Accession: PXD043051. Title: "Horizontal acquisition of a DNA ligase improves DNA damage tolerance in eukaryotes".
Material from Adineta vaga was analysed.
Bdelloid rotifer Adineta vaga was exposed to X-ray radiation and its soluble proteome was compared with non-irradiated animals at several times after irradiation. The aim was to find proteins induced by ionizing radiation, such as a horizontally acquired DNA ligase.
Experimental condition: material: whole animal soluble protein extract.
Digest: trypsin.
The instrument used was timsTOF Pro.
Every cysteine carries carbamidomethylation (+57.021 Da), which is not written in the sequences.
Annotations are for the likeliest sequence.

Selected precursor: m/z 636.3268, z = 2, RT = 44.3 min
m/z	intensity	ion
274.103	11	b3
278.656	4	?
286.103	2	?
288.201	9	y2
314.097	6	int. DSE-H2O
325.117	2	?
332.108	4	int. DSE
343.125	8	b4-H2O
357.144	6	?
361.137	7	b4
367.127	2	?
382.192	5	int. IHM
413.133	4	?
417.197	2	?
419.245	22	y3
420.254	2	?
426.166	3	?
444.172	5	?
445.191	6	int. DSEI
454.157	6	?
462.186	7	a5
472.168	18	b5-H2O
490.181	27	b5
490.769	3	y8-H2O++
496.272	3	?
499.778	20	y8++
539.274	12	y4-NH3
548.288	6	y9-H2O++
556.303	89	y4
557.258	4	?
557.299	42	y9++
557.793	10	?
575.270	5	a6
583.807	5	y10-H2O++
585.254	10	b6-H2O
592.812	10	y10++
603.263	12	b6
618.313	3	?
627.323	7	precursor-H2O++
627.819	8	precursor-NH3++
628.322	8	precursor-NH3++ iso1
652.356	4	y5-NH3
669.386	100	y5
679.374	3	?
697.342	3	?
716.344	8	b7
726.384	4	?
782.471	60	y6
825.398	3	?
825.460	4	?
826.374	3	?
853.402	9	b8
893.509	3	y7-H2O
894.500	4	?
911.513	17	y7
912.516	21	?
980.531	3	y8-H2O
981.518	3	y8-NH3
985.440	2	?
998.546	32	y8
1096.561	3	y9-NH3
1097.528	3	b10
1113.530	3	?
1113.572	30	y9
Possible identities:
#1 SADSEIIHMIR, 99%
Bond coverage: 10 of 10
Neutral mass: 1270.639 Da